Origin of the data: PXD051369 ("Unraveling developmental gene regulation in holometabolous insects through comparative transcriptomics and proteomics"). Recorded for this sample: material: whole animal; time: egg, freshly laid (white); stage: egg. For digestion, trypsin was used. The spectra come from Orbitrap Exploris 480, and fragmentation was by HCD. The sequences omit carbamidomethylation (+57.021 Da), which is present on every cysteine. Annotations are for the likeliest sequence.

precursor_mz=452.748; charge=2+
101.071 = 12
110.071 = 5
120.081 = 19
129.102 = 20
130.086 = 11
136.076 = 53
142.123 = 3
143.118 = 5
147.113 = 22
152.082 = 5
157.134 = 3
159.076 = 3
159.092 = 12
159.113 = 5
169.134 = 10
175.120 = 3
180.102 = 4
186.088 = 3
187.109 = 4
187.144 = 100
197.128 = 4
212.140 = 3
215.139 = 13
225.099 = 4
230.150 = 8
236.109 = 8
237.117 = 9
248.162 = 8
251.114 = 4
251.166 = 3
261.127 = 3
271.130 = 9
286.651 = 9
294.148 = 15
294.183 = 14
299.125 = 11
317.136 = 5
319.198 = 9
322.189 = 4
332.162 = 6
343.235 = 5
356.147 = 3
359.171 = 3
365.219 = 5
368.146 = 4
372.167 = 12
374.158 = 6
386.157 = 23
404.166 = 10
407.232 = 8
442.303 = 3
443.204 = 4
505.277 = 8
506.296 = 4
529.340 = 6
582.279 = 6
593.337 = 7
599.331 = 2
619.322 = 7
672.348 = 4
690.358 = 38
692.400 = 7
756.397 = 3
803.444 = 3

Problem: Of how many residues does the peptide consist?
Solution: Residues: 8.

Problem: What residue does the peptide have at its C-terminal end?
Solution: Residue: lysine (K).

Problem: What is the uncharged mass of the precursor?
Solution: It is 903.481 Da, since (m/z − 1.00728) × 2 gives that value.

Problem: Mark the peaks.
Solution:
129.102: y1-18
130.086: y1-17
147.113: y1
159.092: imm W
187.144: a2
197.128: b2-18
215.139: b2
230.150: y2-18
248.162: y2
319.198: y3
359.171: internal WAT
372.167: internal ANW
443.204: internal ANWA
505.277: y4
619.322: y5
672.348: y6-18
690.358: y6
803.444: y7

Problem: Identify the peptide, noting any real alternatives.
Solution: TLANWATK
P(correct): 0.99
Other contenders: -

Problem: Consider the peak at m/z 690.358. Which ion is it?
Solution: The peak at m/z 690.358 comes from y6, that is, the last 6 residues (ANWATK), charge 1+.